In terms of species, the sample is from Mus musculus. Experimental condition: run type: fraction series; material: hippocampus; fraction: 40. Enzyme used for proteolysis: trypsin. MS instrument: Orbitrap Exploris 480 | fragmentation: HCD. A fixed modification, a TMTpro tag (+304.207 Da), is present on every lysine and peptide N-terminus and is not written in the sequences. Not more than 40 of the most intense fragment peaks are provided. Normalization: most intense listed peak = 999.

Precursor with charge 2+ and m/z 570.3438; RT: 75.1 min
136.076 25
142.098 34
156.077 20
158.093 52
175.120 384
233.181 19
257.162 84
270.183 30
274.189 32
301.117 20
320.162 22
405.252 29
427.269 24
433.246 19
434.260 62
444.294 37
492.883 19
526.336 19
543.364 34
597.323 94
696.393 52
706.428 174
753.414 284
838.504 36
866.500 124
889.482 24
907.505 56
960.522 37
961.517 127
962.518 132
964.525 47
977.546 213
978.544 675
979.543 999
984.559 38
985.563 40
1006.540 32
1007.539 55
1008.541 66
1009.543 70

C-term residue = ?
Arginine, R.

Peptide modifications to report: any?
No modification to report.

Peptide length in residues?
7 residues long.

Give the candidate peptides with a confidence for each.
1) EYVGIVR (0.99)

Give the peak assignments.
175.120 y1 +R, 274.189 y2 +V, 444.294 y4 +GI, 543.364 y5 +V, 706.428 y6 +Y, 434.260 b1 +E, 597.323 b2 +Y, 696.393 b3 +V, 753.414 b4 +G, 866.500 b5 +I, 158.093 y1-NH3, 257.162 y2-NH3, 427.269 y4-NH3, 526.336 y5-NH3, 838.504 a5, 270.183 internal VGI, 320.162 internal YVG, 433.246 internal YVGI, 136.076 Imm-Y

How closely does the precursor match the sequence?
Calc. m/z 570.3408, error +5.2 ppm.

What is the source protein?
H/ACA ribonucleoprotein complex subunit DKC1 (Dkc1, Q9ESX5), residues 152 to 158.

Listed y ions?
y1, y2, y4, y5 and y6.